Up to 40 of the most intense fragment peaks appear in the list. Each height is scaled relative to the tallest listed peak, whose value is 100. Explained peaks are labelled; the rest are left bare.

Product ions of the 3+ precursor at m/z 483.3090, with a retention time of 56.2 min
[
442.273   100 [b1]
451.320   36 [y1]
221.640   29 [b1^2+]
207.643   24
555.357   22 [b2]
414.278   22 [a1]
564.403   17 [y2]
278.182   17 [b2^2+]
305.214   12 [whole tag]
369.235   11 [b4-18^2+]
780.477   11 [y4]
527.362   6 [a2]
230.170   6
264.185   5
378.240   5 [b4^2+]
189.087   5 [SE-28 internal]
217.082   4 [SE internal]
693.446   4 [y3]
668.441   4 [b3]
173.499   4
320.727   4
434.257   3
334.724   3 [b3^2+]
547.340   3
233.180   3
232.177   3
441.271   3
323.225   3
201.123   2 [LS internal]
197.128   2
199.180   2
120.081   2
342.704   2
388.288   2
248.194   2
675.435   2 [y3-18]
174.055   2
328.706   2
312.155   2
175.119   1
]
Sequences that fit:
  [TMTpro]-HLLSELK[TMTpro] (0.90)
  [TMTpro]-HLISEIK[TMTpro] (0.05)
These differ only by I and L, which have the same mass.
Modified residues: a TMTpro tag on the N-terminus and a TMTpro tag on K7; Molecular formula: C54[13C]14H116N12[15N]4O17; Monoisotopic mass: 1446.9055 Da; Share of listed intensity explained: 80%; Bond coverage: 6 of 6; Precursor neutral mass: 1446.905 Da; Residues the ladder does not order: none

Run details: organism=Rattus norvegicus. The sample: material: whole brain. Proteins were proteolysed with trypsin. Fragmentation by HCD; spectra measured on Orbitrap Fusion.